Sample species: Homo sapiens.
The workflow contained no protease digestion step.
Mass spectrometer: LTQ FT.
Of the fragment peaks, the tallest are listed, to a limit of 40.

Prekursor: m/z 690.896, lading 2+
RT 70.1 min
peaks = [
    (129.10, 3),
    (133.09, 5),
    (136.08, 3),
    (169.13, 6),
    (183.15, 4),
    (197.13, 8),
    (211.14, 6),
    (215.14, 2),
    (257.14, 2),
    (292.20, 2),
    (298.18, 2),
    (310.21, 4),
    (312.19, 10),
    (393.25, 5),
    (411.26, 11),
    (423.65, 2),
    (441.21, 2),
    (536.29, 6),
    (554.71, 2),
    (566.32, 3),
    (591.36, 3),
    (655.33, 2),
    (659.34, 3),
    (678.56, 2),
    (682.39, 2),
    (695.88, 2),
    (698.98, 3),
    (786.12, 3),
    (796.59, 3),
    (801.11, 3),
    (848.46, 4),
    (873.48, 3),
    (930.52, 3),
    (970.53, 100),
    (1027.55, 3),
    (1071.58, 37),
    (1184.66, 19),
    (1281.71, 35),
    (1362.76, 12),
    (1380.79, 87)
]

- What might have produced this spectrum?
  VPITPTLNREQL, probability 99%

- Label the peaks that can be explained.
  659.34,y5
873.48,y7
970.53,y8
1071.58,y9
536.29,y9++
1184.66,y10
1281.71,y11
197.13,b2
310.21,b3
411.26,b4
292.20,b3-H2O
393.25,b4-H2O
169.13,a2
682.39,p-NH3++
1380.79,p
183.15,int PI-CO
211.14,int PI
215.14,int IT
312.19,int PIT

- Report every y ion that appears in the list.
  y5, y7, y8, y9, y10 and y11.

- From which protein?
  Alpha-S2-casein (CSN1S2, P02663, Bos taurus), residues 132 to 143.

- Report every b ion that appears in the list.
  b2, b3 and b4.

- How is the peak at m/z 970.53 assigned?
  The peak at m/z 970.53 is assigned to y8, which represents the last 8 residues (PTLNREQL), charge 1+.